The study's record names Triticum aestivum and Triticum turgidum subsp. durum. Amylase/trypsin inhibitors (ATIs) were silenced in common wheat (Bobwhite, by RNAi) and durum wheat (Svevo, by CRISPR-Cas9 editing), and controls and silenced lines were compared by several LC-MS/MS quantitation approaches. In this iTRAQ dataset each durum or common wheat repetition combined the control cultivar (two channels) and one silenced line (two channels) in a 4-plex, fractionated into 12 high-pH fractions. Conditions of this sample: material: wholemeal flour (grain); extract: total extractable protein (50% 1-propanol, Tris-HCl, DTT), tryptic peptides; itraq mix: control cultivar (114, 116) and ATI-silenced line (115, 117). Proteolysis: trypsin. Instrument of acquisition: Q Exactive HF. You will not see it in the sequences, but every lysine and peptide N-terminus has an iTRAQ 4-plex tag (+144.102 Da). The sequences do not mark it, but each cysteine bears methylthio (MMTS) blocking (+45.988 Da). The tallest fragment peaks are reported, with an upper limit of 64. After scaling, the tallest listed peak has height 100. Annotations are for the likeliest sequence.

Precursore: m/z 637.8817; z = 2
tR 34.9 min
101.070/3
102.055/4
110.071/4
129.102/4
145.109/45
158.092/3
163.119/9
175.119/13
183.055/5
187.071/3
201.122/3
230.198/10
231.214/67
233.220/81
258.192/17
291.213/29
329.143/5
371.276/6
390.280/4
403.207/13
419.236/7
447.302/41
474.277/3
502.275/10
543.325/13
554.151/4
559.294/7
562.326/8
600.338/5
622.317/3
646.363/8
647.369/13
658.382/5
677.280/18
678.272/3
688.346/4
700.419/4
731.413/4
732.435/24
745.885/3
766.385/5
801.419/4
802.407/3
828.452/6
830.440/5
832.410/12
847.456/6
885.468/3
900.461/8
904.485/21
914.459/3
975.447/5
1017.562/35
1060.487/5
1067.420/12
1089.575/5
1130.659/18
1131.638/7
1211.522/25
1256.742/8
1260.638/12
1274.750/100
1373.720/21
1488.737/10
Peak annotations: 145.109: tag ion; 230.198: a1; 258.192: b1; 291.213: y1; 371.276: b2; 390.280: y2; 447.302: y3; 543.325: b4; 562.326: y4; 600.338: b5; 658.382: y5-NH3; 732.435: y6; 828.452: b7; 830.440: y7-NH3; 847.456: y7; 885.468: b8; 904.485: y8; 1017.562: y9; 1274.750: prec
Rank 1: LIGDGIDGVK
P(correct): 0.95
PTMs: only the fixed ones | Formula: C51[13C]6H99N13[15N]2O17 | Monoisotopic mass: 1273.7485 Da | Precursor error: +0.2 ppm | Bonds covered: 9 of 9 | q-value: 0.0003 | Neutral mass: 1273.749 Da | Order not fixed by the main ion series: none